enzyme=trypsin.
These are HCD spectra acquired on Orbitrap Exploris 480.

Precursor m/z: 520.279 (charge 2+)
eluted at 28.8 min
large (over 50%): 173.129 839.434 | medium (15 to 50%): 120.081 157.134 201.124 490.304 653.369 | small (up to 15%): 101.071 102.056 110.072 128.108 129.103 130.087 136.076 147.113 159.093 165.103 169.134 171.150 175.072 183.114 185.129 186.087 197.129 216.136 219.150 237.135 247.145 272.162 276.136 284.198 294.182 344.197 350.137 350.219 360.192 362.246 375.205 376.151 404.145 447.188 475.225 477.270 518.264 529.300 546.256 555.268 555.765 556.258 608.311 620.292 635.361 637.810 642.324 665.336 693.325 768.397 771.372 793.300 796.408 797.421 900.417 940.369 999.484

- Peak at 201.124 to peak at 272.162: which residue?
  Spacing 71.038 -> alanine (A), residue mass 71.037.

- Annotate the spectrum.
  147.113 y(1)+ +K | 294.182 y(2)+ +F | 490.304 y(4)+ +PV | 653.369 y(5)+ +Y | 768.397 y(6)+ +D | 839.434 y(7)+ +A | 201.124 b(2)+ +SL | 272.162 b(3)+ +A | 129.103 y(1)-H2O+ | 130.087 y(1)-NH3+ | 183.114 b(2)-H2O+ | 173.129 a(2)+ | 157.134 int(LA-CO) | 169.134 int(PV-CO) | 185.129 int(LA) | 197.129 int(PV) | 219.150 int(VF-CO) | 247.145 int(VF) | 344.197 int(PVF) | 350.137 int(ADY) | 360.192 int(YPV) | 376.151 int(DYP) | 447.188 int(ADYP) | 120.081 Imm-F | 136.076 Imm-Y

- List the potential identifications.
  SLADYPVFK
Confidence: near certain
Other candidates: n/a

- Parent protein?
  1-acyl-sn-glycerol-3-phosphate acyltransferase, putative (DVU_1688, Q72BE8, Nitratidesulfovibrio vulgaris), residues 121 to 129.